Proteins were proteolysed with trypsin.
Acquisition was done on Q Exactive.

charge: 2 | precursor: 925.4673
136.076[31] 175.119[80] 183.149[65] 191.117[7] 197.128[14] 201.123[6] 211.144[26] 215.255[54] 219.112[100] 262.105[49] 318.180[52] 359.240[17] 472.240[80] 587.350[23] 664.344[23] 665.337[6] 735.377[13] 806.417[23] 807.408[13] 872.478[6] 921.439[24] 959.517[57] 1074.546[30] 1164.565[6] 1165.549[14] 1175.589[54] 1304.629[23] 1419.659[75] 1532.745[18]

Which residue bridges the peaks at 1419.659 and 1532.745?
Gap 113.086: leucine or isoleucine (L/I), residue mass 113.084.

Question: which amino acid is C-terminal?
R, that is, arginine.

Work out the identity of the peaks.
175.119,y1 +R
359.240,y3 +AL
587.350,y5 +ID
872.478,y8 +GLD
959.517,y9 +S
1074.546,y10 +D
1175.589,y11 +T
1304.629,y12 +E
1419.659,y13 +D
1532.745,y14 +L
219.112,b2 +FA
318.180,b3 +V
807.408,y15-18^2
191.117,a2

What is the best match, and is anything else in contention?
FAVLDETDSGLDIDALR
Conf.: firm

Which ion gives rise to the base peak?
m/z 219.112: b2, the first 2 residues (FA), charge 1+.

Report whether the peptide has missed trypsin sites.
No.

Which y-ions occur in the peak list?
y1, y3, y5, y8, y9, y10, y11, y12, y13 and y14.